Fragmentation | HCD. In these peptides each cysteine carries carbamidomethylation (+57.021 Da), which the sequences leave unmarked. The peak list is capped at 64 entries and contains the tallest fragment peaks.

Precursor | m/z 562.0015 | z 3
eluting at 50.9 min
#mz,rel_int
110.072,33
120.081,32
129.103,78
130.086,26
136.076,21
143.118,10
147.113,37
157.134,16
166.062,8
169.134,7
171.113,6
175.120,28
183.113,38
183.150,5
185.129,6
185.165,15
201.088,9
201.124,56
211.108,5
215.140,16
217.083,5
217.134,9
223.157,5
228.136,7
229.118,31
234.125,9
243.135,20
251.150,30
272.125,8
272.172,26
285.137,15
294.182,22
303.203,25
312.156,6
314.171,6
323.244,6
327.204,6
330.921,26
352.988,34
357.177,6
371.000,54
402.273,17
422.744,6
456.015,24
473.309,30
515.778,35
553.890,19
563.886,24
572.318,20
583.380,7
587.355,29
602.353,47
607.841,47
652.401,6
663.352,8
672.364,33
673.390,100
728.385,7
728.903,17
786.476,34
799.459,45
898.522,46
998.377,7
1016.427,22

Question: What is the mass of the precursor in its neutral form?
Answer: Neutral mass: 1682.983 Da; formula: (m/z − 1.00728) × 3.

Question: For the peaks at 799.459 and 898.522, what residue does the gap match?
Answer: Observed difference: 99.063. Matching residue: valine (V). Residue mass: 99.068.

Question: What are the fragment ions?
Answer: y1 (147.113), y3 (303.203), y4 (402.273), y5 (473.309), y6 (602.353), y7 (673.390), y8 (786.476), b5 (583.380), b7 (799.459), b8 (898.522), y1-H2O (129.103), y1-NH3 (130.086), b3-H2O (323.244), b6-H2O (652.401), int AVG (228.136), int AEA (272.125), int IAE (314.171), int AVGV (327.204), int EAVG (357.177)

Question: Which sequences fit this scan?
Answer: KVILESEVIAEAVGVK - 0.99

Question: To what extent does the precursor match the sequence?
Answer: Error +0.5 ppm vs. calculated m/z 562.0012.

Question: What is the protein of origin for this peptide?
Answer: NF-kappa-B-repressing factor (NKRF, O15226), residues 481 to 496.

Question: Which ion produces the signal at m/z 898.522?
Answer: m/z 898.522 represents b8, namely the first 8 residues (KVILESEV), charge 1+.